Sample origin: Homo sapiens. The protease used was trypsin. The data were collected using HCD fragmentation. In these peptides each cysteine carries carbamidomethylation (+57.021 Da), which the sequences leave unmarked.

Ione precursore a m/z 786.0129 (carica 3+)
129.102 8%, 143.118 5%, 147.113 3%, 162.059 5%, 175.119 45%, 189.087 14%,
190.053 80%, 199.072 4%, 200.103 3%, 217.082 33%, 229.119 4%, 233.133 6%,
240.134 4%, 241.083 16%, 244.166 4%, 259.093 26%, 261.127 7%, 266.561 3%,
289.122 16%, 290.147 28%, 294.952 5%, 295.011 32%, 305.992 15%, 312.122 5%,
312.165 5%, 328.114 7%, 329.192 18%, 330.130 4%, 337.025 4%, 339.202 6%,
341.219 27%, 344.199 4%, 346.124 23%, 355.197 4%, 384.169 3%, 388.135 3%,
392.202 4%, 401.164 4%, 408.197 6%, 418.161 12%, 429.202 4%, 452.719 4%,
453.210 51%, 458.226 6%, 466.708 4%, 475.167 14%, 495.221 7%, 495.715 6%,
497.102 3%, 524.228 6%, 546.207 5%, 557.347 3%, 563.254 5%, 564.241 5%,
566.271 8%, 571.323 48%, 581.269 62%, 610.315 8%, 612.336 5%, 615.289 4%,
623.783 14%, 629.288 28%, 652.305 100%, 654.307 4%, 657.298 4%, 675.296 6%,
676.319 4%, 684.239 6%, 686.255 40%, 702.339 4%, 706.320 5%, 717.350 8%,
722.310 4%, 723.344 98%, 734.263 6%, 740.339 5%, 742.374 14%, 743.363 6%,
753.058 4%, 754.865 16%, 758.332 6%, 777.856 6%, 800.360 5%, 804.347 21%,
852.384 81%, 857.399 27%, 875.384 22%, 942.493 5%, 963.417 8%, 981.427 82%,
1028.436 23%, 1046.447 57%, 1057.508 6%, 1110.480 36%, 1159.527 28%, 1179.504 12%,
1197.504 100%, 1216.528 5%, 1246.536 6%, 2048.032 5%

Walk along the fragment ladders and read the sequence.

Precursor m/z = 786.0129, charge = 3+, neutral mass = 2355.017 Da.

The y-ion series, read from the C-terminus, with a start of 19.018 (water plus a proton):
y1 175.119: +156.101 = R
y2 290.147: +115.028 = D
y3 453.210: +163.063 = Y
y4 581.269: +128.059 = Q
y5 652.305: +71.036 = A
y6 723.344: +71.039 = A
y7 852.384: +129.040 = E
y8 981.427: +129.043 = E
y9 1110.480: +129.053 = E
y10 1197.504: +87.024 = S
What is left from the last y ion to MH+: 1158.52 = an open gap

Start at 1.007 (a proton) and follow the b series from the N-terminus:
b1 190.053: +189.046 = M(+15.99) with the terminal +42.01
b2 289.122: +99.069 = V
b3 418.161: +129.039 = E
b5 675.296: +257.135 = a gap that may be A + W, or E + K, or R + T (this step gives no order)
b6 804.347: +129.051 = E
b7 875.384: +71.037 = A
b 1046.447: +171.063 = a gap that may be G + N (this step gives no order)
b 1159.527: +113.080 = L/I

Partial sequence: (ac)-M(ox)VE<257.135>EA<171.063>LSEEEAAQYDR. I and L are not distinguished.

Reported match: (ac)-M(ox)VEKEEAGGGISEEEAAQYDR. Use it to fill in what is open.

KE weighs 257.138, for the gap of 257.135.
GGG weighs 171.064, for the gap of 171.063.
The whole peptide comes to 2355.017 Da, against 2355.017 measured.

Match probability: 99%
Fragment matches: 175.119 y1 | 290.147 y2 | 453.210 y3 | 581.269 y4 | 652.305 y5 | 723.344 y6 | 852.384 y7 | 981.427 y8 | 1110.480 y9 | 1197.504 y10 | 190.053 b1 | 289.122 b2 | 418.161 b3 | 675.296 b5 | 804.347 b6 | 875.384 b7 | 466.708 b8++ | 495.221 b9++ | 1046.447 b10 | 1159.527 b11 | 623.783 b12++ | 563.254 y4-H2O | 564.241 y4-NH3 | 706.320 y6-NH3 | 963.417 y8-H2O | 1179.504 y10-H2O | 657.298 b5-H2O | 1028.436 b10-H2O | 162.059 a1 | 261.127 a2 | 189.087 int SE-CO | 199.072 int SE-H2O | 200.103 int AQ | 217.082 int SE | 229.119 int VE | 241.083 int EE-H2O | 259.093 int EE | 312.122 int EEA-H2O | 328.114 int SEE-H2O | 330.130 int EEA | 346.124 int SEE | 388.135 int EEE | 401.164 int EEAA | 458.226 int KEEA | 475.167 int SEEE